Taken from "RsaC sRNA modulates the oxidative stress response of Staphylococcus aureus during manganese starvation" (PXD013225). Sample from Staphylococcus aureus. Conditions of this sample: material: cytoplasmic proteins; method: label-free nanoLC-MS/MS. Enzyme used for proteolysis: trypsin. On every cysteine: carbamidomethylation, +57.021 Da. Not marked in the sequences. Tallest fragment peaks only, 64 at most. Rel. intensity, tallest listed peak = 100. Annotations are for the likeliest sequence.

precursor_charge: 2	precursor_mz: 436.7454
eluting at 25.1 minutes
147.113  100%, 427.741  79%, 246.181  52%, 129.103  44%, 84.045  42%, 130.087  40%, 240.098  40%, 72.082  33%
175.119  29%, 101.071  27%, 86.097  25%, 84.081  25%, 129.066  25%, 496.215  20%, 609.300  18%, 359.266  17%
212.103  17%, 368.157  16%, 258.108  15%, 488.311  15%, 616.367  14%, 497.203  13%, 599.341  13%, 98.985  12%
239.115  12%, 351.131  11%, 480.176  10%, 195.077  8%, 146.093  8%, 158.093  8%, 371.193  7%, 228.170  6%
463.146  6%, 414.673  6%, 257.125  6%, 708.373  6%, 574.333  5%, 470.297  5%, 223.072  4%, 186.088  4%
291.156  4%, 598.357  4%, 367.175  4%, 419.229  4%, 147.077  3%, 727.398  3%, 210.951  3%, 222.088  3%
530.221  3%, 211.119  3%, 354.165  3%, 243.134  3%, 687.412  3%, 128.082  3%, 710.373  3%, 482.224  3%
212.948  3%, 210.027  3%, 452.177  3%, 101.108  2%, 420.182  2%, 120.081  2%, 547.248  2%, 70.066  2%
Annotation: 72.082: Imm-V, 84.045: Imm-E-H2O, 84.081: Imm-K-NH3, 86.097: Imm-L/I, 101.071: a1, 101.108: Imm-K, 129.103: y1-H2O, 130.087: y1-NH3, 147.113: y1, 228.170: y2-H2O, 239.115: b2-H2O, 240.098: b2-NH3, 243.134: int(EI), 246.181: y2, 257.125: b2, 258.108: int(QE), 359.266: y3, 367.175: b3-H2O, 368.157: b3-NH3, 371.193: int(QEI), 427.741: precursor-H2O 2+, 470.297: y4-H2O, 488.311: y4, 496.215: b4-H2O, 497.203: b4-NH3, 598.357: y5-H2O, 599.341: y5-NH3, 609.300: b5-H2O, 616.367: y5, 708.373: b6-H2O, 727.398: y6-NH3
Shortlist: {"QQQEIVK": "99%"}
Modifications: none; Chemical formula: C37H65N11O13; Theoretical neutral mass: 871.4763 Da; Intensity explained: 77%; Bonds covered: 5 of 6; Protein match: Glucose-6-phosphate isomerase (pgi, P64194); Measured neutral mass: 871.476 Da